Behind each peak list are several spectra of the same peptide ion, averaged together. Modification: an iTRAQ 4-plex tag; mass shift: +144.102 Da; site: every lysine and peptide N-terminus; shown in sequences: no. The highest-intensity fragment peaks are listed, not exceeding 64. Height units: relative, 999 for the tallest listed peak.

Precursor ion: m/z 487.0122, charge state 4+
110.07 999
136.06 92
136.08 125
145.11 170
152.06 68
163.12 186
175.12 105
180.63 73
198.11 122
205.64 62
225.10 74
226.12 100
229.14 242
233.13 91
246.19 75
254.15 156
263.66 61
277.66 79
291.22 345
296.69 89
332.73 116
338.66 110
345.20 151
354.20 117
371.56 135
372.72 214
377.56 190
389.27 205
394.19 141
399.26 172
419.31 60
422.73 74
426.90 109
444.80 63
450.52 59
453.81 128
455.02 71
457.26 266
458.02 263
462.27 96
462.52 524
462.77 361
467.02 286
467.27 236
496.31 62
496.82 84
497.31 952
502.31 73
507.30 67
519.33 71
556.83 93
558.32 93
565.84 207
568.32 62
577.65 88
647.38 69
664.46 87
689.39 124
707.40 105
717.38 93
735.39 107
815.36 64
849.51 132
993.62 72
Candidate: RSS[Phospho]PYHSELTKK
Probability correct: 85%
Runners-up: RS[Phospho]SPYHSELTKK, 15%
Modified residues: phosphorylation on S3
Formula: C74[13C]9H138N22[15N]3O26P
Calculated mass: 1944.0195 Da
Fragment matches for the leading candidate:
m/z 110.07: Imm-H
m/z 497.31: y6^2
m/z 462.52: precursor-H3PO4^4
m/z 462.77: precursor-H3PO4^4 iso1
m/z 291.22: y1
m/z 457.26: b3-H3PO4
m/z 229.14: b3-H3PO4^2
m/z 565.84: y7^2
m/z 389.27: y4^2
m/z 377.56: y7^3
m/z 145.11: tag ion
m/z 453.81: y5^2
m/z 136.08: Imm-Y
m/z 332.73: y3^2
m/z 717.38: b5-H3PO4
m/z 556.83: y7-H2O^2
m/z 664.46: y3
m/z 277.66: b4-H3PO4^2
m/z 225.10: internal HS
m/z 993.62: y6
m/z 647.38: y8^2
m/z 815.36: b5
m/z 444.80: y5-H2O^2

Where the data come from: The material is from Mus musculus. How were the ions fragmented? By HCD.